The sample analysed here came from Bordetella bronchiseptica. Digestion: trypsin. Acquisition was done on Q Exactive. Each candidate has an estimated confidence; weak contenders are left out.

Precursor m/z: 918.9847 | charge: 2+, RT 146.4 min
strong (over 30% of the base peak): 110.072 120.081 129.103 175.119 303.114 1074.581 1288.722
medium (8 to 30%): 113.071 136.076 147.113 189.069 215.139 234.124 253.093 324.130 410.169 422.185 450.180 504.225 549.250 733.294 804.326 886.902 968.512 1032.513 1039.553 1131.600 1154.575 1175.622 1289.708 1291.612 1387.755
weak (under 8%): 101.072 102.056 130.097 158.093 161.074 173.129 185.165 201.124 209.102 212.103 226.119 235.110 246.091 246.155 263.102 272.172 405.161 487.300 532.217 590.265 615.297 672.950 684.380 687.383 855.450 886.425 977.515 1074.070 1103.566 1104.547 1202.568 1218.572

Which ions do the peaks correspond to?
{"y1+ +R": 175.119, "y2+ +P": 272.172, "y6+": 684.380, "y10+": 1074.581, "y11+ +T": 1175.622, "y12+ +L": 1288.722, "b2+ +GM": 189.069, "b3+ +N": 303.114, "b4+ +F": 450.180, "b5+ +V": 549.250, "y1-NH3+": 158.093, "b5-NH3+": 532.217, "a2+": 161.074, "a4+": 422.185, "internal-LT": 215.139, "internal-MN": 246.091, "imm Q": 101.072, "imm H": 110.072, "imm F": 120.081}

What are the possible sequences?
GMNFVLTPGHVNQVAPR (prob. 99%)

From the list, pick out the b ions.
b2, b3, b4 and b5.

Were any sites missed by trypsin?
None were missed.